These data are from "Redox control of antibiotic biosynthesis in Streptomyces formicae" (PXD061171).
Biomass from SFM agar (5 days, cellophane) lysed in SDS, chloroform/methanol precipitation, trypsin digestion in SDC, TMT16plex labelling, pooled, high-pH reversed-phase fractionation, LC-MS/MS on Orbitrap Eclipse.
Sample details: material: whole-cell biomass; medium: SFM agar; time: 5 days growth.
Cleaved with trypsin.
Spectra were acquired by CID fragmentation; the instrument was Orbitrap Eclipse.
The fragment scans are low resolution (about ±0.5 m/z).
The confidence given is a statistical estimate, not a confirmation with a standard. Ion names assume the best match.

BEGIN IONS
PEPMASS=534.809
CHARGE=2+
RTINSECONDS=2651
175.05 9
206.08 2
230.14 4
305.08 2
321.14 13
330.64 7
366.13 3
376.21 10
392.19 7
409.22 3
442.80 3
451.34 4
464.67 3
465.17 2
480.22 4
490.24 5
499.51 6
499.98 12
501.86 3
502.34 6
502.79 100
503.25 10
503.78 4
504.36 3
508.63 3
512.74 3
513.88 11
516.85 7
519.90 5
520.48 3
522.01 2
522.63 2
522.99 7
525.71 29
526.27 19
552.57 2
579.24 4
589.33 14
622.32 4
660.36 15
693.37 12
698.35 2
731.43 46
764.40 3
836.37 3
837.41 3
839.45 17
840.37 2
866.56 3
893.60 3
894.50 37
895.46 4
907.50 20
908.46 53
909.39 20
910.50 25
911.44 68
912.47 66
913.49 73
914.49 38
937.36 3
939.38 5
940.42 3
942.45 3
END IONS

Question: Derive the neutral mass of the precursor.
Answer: 1067.603 Da, the result of (m/z minus 1.00728) times 2.

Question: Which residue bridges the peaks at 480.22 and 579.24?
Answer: Measured gap 99.02 versus residue mass 99.07: a match to valine (V).

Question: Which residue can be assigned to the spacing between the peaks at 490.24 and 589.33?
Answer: Gap: 99.09 | Match: valine (V) | Residue mass: 99.07

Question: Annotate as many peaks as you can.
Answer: y_1 +R (175.05), y_3 +AY (409.22), y_4 +A (480.22), y_5 +V (579.24), y_6 +N (693.37), b_1 +[+304.2071]-A (376.21), b_2 +N (490.24), b_3 +V (589.33), b_4 +A (660.36), b_5 +A (731.43), b_6 +Y (894.50), y_2-17 (321.14), y_3-17 (392.19), precursor-18^2+ (525.71), b_6 13C (895.46)

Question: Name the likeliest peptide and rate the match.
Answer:
* [+304.2071]-ANVAAYR (confidence 99%)

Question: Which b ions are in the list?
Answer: b1, b2, b3, b4, b5 and b6.

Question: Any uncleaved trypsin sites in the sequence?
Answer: No site was missed.

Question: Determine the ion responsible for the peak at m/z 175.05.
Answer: The peak at m/z 175.05 is assigned to y_1, which represents the last residue (R), charge 1+.